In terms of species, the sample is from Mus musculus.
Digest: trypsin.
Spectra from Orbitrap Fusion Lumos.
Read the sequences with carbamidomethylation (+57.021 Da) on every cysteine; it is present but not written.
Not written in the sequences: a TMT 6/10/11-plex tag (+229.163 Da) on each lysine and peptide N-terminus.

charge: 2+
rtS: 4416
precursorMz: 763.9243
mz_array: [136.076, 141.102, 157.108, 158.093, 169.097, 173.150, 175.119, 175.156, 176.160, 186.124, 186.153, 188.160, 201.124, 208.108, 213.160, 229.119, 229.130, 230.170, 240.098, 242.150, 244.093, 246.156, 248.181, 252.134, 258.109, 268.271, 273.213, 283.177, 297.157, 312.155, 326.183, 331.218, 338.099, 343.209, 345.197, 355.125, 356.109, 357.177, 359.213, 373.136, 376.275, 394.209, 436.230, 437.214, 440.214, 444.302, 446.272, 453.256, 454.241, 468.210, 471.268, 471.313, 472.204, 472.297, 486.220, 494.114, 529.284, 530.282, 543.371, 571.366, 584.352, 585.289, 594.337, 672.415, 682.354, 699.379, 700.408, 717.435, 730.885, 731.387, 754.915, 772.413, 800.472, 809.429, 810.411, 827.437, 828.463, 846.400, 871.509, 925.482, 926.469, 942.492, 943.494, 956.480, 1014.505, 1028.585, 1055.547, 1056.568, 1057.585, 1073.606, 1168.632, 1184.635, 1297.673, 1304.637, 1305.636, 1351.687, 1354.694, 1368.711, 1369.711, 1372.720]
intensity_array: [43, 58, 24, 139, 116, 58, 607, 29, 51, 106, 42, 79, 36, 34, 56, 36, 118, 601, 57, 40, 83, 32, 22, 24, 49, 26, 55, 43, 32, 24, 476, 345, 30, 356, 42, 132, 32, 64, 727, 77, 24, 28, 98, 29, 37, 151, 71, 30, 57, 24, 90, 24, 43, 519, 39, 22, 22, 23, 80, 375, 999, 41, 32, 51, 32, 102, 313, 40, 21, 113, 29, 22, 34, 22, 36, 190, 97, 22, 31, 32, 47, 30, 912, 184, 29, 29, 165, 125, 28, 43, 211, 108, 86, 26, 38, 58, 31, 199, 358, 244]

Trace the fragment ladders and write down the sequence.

Precursor m/z 763.9243, charge 2+, neutral mass 1525.834 Da.

y series, read from the C-terminus, beginning at water plus a proton (19.018):
y1 175.119: +156.101 = R
y2 246.156: +71.037 = A
y3 343.209: +97.053 = P
y4 471.268: +128.059 = Q
y5 584.352: +113.084 = L/I
y6 699.379: +115.027 = D
y7 827.437: +128.058 = Q
y8 956.480: +129.043 = E
y9 1055.547: +99.067 = V
y10 1168.632: +113.085 = L/I
Remainder from the last y ion to MH+: 358.21 = E with the terminal +229.16

From the N-terminus, the b series, with one proton (1.007) as its origin:
b1 359.213: +358.206 = E with the terminal +229.16
b2 472.297: +113.084 = L/I
b3 571.366: +99.069 = V
b4 700.408: +129.042 = E
b5 828.463: +128.055 = Q
b6 943.494: +115.031 = D
b7 1056.568: +113.074 = L/I
b8 1184.635: +128.067 = Q
The last b ion falls 324.20 short of MH+ minus water, which corresponds to a gap (residues unknown)

The peptide ELVEQDIQPAR is the match, with a theoretical mass of 1525.830 Da. The steps do not tell L from I, so the letters chosen there are not shown by the ladders.

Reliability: near certain, 99%
Annotation: 141.102 int. PA-CO | 157.108 y1-H2O | 158.093 y1-NH3 | 169.097 int. PA | 175.119 y1 | 201.124 int. VE-CO | 213.160 int. LV | 229.119 int. VE | 229.130 y2-NH3 | 230.170 intact tag | 240.098 int. EQ-H2O | 242.150 int. IQ | 244.093 int. QD | 246.156 y2 | 258.109 int. EQ | 297.157 int. QPA | 326.183 y3-NH3 | 331.218 a1 | 343.209 y3 | 355.125 int. EQD-H2O | 357.177 int. VEQ | 359.213 b1 | 373.136 int. EQD | 444.302 a2 | 453.256 y4-H2O | 454.241 y4-NH3 | 471.268 y4 | 472.204 int. VEQD | 472.297 b2 | 486.220 int. EQDI | 543.371 a3 | 571.366 b3 | 584.352 y5 | 672.415 a4 | 682.354 y6-NH3 | 699.379 y6 | 700.408 b4 | 754.915 parent-H2O^2+ | 800.472 a5 | 809.429 y7-H2O | 810.411 y7-NH3 | 827.437 y7 | 828.463 b5 | 925.482 b6-H2O | 926.469 b6-NH3 | 943.494 b6 | 956.480 y8 | 1028.585 a7 | 1055.547 y9 | 1056.568 b7 | 1168.632 y10 | 1184.635 b8